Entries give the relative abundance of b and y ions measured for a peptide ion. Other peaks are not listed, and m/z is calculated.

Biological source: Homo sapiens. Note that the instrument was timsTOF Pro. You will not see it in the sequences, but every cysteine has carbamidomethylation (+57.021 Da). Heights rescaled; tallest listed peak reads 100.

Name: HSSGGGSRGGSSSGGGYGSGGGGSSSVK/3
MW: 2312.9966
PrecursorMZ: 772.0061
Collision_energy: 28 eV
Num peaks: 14
411.701 96 y10++
426.173 53 b5+
483.195 55 b6+
521.744 100 y12++
550.254 80 y13++
607.276 83 y15++
650.792 49 y16++
678.342 69 y8+
735.363 9 y9+
822.395 52 y10+
879.417 38 y11+
1042.480 60 y12+
1099.501 79 y13+
1213.544 34 y15+

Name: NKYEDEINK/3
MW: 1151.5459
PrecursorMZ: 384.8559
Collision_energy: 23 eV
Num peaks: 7
261.156 47 y2+
374.240 89 y3+
406.208 53 b3+
446.706 76 b7++
503.282 100 y4+
535.251 40 b4+
618.309 37 y5+

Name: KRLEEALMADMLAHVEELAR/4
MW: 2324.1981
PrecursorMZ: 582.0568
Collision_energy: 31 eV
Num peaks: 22
359.240 22 y3+
364.208 31 b6++
420.751 44 b7++
427.230 96 y7++
462.749 49 y8++
488.283 20 y4+
519.291 57 y9++
579.303 58 b10++
584.811 54 y10++
617.325 44 y5+
642.324 31 y11++
656.373 100 b5+
677.843 54 y12++
716.394 84 y6+
727.410 31 b6+
743.363 56 y13++
799.905 42 y14++
840.494 53 b7+
853.453 47 y7+
924.490 24 y8+
1037.574 34 y9+
1157.598 5 b10+

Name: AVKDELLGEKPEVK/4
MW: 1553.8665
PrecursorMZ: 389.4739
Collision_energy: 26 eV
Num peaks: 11
246.181 66 y2+
375.224 100 y3+
414.235 46 b4+
450.263 50 y8++
472.277 46 y4+
543.277 44 b5+
571.327 18 y10++
600.372 85 y5+
655.354 7 b12++
786.436 77 y7+
1256.673 40 y11+

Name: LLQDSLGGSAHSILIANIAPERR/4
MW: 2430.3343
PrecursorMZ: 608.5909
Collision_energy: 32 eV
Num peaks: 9
227.175 100 b2+
470.261 44 b4+
557.315 45 y4+
628.353 40 y5+
633.388 67 y11++
676.904 29 y12++
745.434 39 y13++
881.490 79 y17++
1039.061 53 y20++

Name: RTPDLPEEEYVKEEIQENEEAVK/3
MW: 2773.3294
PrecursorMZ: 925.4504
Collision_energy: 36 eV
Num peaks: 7
470.236 79 b4+
583.320 94 b5+
809.415 16 b7+
818.389 74 y7+
914.952 100 b15++
1067.500 67 b9+
1230.564 66 b10+

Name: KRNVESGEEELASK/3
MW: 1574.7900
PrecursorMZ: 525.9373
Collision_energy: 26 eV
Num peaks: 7
234.145 70 y2+
305.182 86 y3+
418.266 39 y4+
579.773 100 b10++
627.357 71 b5+
900.453 60 b8+
949.447 49 y9+

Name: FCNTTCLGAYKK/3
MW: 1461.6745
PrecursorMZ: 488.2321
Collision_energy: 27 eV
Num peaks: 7
308.106 66 b2+
438.271 41 y3+
509.308 43 y4+
521.273 65 y9++
523.197 53 b4+
566.330 100 y5+
679.414 60 y6+

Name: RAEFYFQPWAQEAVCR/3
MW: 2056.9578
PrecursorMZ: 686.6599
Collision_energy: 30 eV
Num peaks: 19
335.150 45 y2+
434.218 55 y3+
471.727 41 b7++
504.257 36 b4+
505.255 65 y4+
510.240 26 y8++
520.253 46 b8++
558.766 30 y9++
634.298 31 y5+
667.320 71 b5+
762.356 56 y6+
777.362 12 b12++
814.388 37 b6+
833.393 100 y7+
942.430 22 b15++
942.447 31 b7+
1019.473 16 y8+
1116.526 28 y9+
1296.616 29 b10+